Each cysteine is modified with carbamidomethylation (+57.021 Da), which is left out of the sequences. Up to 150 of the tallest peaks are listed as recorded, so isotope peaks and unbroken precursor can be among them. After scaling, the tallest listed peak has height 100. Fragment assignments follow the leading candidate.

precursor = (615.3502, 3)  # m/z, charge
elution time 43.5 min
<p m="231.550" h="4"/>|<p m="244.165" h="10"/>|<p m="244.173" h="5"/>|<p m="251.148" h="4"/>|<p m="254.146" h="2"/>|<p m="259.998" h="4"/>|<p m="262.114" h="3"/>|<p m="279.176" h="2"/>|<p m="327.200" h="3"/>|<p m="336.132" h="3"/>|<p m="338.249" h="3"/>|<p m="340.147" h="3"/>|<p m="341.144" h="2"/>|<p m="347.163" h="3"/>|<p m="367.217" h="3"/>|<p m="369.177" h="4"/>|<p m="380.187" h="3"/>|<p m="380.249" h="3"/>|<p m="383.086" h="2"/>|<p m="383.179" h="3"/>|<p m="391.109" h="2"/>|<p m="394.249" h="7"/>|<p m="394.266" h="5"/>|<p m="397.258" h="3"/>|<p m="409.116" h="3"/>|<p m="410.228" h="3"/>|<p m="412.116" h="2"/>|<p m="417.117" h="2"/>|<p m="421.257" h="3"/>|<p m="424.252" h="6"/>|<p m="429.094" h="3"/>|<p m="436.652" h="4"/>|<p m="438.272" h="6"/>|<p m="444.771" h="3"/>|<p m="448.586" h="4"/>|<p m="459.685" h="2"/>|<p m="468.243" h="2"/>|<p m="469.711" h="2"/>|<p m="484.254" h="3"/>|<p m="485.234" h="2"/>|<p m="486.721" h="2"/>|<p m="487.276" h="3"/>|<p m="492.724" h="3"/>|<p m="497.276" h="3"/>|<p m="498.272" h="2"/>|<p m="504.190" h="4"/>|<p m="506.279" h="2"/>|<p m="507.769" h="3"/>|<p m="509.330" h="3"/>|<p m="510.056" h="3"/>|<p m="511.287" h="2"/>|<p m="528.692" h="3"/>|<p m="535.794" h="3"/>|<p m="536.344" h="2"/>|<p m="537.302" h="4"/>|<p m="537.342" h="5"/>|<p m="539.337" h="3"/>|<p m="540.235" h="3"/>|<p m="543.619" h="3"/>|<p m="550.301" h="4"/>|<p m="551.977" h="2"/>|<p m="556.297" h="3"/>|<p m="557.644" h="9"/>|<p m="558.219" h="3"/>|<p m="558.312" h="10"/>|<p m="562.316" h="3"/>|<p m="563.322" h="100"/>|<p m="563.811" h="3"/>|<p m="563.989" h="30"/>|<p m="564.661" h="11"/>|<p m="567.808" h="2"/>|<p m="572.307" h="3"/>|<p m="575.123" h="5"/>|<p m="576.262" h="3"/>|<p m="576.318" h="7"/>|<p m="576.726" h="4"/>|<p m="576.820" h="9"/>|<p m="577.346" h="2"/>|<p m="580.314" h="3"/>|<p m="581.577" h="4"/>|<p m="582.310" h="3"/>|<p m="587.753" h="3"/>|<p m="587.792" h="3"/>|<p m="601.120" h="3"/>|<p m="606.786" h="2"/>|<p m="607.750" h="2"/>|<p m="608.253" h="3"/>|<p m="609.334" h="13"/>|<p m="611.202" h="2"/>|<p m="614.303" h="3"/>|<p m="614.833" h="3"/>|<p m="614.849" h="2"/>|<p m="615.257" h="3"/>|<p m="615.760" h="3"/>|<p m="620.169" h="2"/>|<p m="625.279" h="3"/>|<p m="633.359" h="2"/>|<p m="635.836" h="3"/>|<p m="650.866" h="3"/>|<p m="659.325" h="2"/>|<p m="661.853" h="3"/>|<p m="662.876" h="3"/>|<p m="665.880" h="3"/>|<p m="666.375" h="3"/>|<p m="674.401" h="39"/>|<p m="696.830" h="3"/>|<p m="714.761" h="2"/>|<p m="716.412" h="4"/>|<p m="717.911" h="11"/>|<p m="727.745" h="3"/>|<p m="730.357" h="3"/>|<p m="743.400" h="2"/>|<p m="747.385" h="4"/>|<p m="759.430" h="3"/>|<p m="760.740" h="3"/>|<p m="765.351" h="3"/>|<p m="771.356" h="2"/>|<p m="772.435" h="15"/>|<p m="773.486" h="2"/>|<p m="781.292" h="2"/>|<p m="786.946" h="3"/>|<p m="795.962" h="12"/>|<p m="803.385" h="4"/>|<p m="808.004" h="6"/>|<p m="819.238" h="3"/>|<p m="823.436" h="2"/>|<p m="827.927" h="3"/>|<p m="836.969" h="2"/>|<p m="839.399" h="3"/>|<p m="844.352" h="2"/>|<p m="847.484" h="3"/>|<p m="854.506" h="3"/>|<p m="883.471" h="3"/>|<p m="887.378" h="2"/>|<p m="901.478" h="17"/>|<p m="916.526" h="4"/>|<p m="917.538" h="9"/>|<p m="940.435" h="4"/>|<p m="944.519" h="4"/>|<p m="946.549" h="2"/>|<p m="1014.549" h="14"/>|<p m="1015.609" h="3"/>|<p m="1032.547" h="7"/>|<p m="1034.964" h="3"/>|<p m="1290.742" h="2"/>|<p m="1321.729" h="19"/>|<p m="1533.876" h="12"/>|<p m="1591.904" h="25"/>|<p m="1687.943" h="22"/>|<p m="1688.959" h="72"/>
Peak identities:
- y2, 244.165
- b3, 254.146
- y16³⁺, 563.322
- y10-NH3²⁺, 567.808
- y10²⁺, 576.318
- y10²⁺ iso1, 576.820
- y13²⁺, 717.911
- y7, 772.435
- y15-H2O²⁺, 786.946
- y15²⁺, 795.962
- y8-H2O, 883.471
- y8, 901.478
- y9, 1014.549
- y12, 1321.729
- y14, 1533.876
- y16, 1687.943
Top candidate: GVPGVLGLHIEGPFLNPK (0.99)
Molecular formula: C87H138N22O22; Calculated monoisotopic mass: 1843.0356 Da; Share of listed intensity explained: 30%; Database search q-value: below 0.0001; Protein match: N-acetylglucosamine-6-phosphate deacetylase (CCNA_00452, A0A0H3C4P8); Residues: 119-136; Observed mass: 1843.029 Da; Order not fixed by the main ion series: G1-V2, G7-L8, G12-N16, P17-K18

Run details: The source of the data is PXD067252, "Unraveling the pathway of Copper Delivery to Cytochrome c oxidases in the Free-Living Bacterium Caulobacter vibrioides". Taxonomy: Caulobacter vibrioides NA1000. Experimental condition: strain: NA1000; material: whole cells. The sample was digested using trypsin. The instrument in this experiment was timsTOF Pro.